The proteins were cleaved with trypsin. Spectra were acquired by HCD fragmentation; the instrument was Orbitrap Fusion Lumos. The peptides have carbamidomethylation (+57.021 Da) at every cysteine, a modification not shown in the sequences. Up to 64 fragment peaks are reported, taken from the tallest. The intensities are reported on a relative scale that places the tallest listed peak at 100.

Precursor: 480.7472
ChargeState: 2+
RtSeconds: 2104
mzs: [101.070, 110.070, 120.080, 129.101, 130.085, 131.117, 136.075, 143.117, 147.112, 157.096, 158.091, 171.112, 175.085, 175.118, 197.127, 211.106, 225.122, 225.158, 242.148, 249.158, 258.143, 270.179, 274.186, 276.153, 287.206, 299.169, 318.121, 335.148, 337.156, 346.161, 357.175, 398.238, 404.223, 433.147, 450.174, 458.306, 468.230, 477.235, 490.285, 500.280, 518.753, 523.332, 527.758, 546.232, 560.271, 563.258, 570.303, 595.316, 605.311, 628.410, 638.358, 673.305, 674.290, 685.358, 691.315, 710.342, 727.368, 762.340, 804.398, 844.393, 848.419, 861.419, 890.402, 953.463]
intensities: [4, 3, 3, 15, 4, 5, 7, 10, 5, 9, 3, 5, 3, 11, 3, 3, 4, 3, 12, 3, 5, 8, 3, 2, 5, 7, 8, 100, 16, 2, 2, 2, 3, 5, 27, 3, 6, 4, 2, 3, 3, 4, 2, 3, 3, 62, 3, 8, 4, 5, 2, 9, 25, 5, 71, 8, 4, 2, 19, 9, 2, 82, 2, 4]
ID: VGLQLDCR
How sure: 99%
Modifications: only the fixed ones
Chemical formula: C39H69N13O13S
Theoretical neutral mass: 959.4859 Da
Share of listed intensity explained: 78%
Cleavages seen: 7 of 7
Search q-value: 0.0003
Precursor neutral mass: 959.480 Da
Residues whose order the peaks leave open: none
Fragment assignments:
175.118 → y1
335.148 → y2
450.174 → y3
563.258 → y4
691.315 → y5
346.161 → y5++
804.398 → y6
861.419 → y7
157.096 → b2
270.179 → b3
398.238 → b4
158.091 → y1-NH3
318.121 → y2-NH3
433.147 → y3-NH3
546.232 → y4-NH3
673.305 → y5-H2O
674.290 → y5-NH3
337.156 → y5-H2O++
844.393 → y7-NH3
129.101 → a2
143.117 → int. GL-CO
171.112 → int. GL
242.148 → int. LQ
299.169 → int. GLQ
357.175 → int. QLD
101.070 → immonium Q